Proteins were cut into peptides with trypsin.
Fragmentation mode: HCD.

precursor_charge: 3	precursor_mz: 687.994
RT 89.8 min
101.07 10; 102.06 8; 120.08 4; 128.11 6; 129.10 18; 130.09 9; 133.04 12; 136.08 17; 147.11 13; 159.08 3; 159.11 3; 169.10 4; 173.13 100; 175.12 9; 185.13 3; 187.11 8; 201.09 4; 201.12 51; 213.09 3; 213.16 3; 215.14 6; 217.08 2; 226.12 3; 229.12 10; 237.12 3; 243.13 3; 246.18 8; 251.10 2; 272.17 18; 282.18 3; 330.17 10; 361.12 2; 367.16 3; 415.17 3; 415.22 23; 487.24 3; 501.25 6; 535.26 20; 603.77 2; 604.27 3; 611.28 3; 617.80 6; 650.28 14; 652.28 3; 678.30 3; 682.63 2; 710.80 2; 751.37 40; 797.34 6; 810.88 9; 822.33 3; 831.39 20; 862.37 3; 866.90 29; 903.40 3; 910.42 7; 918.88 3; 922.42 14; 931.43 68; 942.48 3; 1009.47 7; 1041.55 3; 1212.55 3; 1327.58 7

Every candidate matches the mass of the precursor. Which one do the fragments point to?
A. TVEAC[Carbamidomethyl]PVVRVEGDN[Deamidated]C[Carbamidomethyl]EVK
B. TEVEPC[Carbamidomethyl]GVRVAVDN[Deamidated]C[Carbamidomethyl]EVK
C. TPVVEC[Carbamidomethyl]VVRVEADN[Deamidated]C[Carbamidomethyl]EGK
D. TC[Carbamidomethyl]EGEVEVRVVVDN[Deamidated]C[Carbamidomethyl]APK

Choice A (TVEAC[Carbamidomethyl]PVVRVEGDN[Deamidated]C[Carbamidomethyl]EVK).

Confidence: 99%
Peak annotations: a2+ (173.13); y16++ (931.43); b2+ (201.12); y13++ (751.37); y15++ (866.90); y14++ (831.39); y4+ (535.26); y1-H2O+ (129.10); y16-H2O++ (922.42); y5+ (650.28); y1+ (147.11); immonium C(cam) (133.04); b3+ (330.17); internal VE (229.12); y1-NH3+ (130.09); y2+ (246.18); immonium E (102.06); internal EA (201.09); y7+ (822.33); y10++ isotope (604.27); internal EAC[Carbamidomethyl] (361.12); y10++ (603.77)